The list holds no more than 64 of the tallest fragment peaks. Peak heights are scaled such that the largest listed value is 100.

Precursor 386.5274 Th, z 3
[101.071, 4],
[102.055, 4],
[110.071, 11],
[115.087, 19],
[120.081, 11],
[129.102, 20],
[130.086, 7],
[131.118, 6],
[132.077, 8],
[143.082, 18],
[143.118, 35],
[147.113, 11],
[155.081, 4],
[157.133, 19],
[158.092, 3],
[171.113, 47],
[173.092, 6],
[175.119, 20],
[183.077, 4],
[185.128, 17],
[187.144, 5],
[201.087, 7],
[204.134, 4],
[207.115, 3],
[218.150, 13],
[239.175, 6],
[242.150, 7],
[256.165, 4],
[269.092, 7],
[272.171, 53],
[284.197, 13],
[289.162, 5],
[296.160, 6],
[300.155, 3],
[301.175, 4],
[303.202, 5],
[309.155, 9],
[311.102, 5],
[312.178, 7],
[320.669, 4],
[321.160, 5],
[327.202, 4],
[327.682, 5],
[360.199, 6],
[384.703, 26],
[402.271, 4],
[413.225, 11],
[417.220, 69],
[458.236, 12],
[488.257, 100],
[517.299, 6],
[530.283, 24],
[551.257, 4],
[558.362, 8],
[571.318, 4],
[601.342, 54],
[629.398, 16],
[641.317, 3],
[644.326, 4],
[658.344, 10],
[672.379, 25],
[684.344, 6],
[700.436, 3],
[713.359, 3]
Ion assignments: 147.113 (y1), 218.150 (y2), 517.299 (y5), 327.682 (y6 2+), 384.703 (y8 2+), 458.236 (y9 2+), 129.102 (y1-H2O), 130.086 (y1-NH3), 101.071 (imm(Q)), 102.055 (imm(E)), 110.071 (imm(H)), 120.081 (imm(F))
Assignment: NQFGGHAVEAK
How sure: 0.90
Mods: none; Calculated monoisotopic mass: 1156.5625 Da; Precursor error: -1.9 ppm; Explained intensity: 15%; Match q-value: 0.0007; Precursor neutral mass: 1156.560 Da; Residues whose order the peaks leave open: N1-Q2, A7-E9

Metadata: Cleaved with trypsin. The fragmentation method was HCD, and the measurements were made on Orbitrap Exploris 480.